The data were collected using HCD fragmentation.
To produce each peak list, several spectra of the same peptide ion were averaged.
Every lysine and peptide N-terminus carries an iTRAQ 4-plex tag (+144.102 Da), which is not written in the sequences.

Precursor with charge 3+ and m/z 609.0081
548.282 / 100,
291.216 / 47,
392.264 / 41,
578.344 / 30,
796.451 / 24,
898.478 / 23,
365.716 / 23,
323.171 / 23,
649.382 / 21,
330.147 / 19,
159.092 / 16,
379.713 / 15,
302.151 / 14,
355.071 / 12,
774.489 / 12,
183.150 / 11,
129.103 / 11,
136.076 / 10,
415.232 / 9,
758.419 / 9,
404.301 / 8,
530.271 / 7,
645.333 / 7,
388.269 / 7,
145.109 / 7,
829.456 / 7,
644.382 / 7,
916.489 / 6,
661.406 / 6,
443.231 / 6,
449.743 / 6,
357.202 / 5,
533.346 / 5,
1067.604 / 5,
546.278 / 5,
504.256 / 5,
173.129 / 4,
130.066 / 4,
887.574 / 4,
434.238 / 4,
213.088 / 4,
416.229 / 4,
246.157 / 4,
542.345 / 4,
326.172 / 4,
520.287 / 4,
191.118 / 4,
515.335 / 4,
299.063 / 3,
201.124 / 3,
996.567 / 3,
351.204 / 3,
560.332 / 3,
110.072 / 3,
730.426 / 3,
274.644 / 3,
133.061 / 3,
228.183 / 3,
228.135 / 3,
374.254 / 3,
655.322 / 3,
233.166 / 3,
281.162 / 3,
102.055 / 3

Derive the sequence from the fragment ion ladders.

The precursor has m/z 609.0081 and charge 3+, which gives a neutral mass of 1824.002 Da.

The y series is read from the C-terminus and starts from water plus a proton (19.018):
y1 291.216: +272.198 = K(+144.10)
y2 392.264: +101.048 = T
y3 578.344: +186.080 = W
y4 649.382: +71.038 = A
y5 796.451: +147.069 = F
y7 996.567: +200.116 = a gap (could be L/I + S, or T + V, in either order)
y8 1067.604: +71.037 = A
From the final y ion to the whole peptide (MH+): 757.41 = a gap, not read here

b-ion series, N-terminus onward, starting at 1.007 (a proton):
b1 246.157: +245.150 = T with the terminal +144.10
b3 434.238: +188.081 = a gap (could be G + M, or S + T, in either order)
b4 548.282: +114.044 = N
b5 645.333: +97.051 = P
b6 758.419: +113.086 = L/I
b7 829.456: +71.037 = A
b8 916.489: +87.033 = S

Given the precursor mass, the b ion at 916.489 and the y ion at 796.451 break bonds that are 113.08 apart: L/I

Reading, N- to C-terminus: T{188.081}NPLASLFAWTK (unresolved stretches are given as masses). L is written for L/I.

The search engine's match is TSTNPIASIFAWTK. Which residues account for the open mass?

188.081 = ST (calculated 188.080)
The whole peptide comes to 1824.003 Da, against 1824.002 measured.

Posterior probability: 99%
Explained peaks:
145.11,whole tag
159.09,immonium W
173.13,int(SI-28)
201.12,int(SI)
246.16,b1
281.16,y3-17^2
291.22,y1
374.25,y2-18
392.26,y2
416.23,b3-18
434.24,b3
520.29,a4
530.27,b4-18
548.28,b4
560.33,y3-18
578.34,y3
645.33,b5
649.38,y4
730.43,a6
758.42,b6
796.45,y5
829.46,b7
898.48,b8-18
916.49,b8
996.57,y7
1067.60,y8